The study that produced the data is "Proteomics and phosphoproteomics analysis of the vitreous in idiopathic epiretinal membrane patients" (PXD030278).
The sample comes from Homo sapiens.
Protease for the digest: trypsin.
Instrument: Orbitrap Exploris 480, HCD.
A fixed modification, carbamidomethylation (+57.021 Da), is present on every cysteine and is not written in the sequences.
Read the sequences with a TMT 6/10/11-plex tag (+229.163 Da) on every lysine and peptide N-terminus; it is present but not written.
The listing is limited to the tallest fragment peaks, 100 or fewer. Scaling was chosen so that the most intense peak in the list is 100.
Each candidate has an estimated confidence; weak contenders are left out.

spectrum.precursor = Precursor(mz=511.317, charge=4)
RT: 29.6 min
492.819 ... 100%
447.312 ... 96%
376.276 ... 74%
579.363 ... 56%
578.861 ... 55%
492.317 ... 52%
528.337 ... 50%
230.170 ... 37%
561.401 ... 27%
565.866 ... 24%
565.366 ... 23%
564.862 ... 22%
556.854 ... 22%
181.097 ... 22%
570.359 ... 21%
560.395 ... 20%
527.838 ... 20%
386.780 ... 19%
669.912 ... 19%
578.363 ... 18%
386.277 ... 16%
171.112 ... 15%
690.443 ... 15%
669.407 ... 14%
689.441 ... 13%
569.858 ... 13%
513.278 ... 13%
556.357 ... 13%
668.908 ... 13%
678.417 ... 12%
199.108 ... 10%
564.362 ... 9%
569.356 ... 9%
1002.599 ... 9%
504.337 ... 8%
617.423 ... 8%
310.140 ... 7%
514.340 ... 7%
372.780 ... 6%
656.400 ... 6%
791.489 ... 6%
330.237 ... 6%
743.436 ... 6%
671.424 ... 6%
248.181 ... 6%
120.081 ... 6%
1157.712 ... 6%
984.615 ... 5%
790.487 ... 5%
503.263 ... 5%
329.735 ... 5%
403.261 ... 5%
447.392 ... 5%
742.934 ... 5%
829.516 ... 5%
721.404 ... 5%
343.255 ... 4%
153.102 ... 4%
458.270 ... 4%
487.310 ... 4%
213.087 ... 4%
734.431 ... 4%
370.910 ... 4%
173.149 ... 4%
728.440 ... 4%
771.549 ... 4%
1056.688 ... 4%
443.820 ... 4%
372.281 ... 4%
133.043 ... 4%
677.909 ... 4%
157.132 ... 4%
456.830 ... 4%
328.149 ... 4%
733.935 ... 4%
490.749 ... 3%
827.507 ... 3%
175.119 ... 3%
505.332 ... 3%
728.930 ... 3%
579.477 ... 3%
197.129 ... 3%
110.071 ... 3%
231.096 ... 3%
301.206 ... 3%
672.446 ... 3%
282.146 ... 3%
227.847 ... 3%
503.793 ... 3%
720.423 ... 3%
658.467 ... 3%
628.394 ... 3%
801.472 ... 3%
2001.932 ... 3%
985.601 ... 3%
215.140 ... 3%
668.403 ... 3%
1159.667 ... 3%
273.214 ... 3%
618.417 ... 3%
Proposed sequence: AKLPDATPTELAK
Probability correct: 99%
Theoretical neutral mass: 2041.2392 Da
Bond coverage: 11 of 12
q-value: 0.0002
Organism: Homo sapiens
Observed mass: 2041.239 Da
Peak assignments: y1 376.28 | y2 447.31 | y3 560.40 | y4 689.44 | y5 790.49 | b1 301.21 | b2 658.47 | b2^2+ 329.74 | b3 771.55 | b3^2+ 386.28 | b5^2+ 492.32 | b6^2+ 527.84 | b7^2+ 578.36 | y4-18 671.42 | b7-18^2+ 569.36 | b9-18^2+ 668.40 | a1 273.21 | int. PTE-18 310.14 | int. PTE 328.15 | intact tag 230.17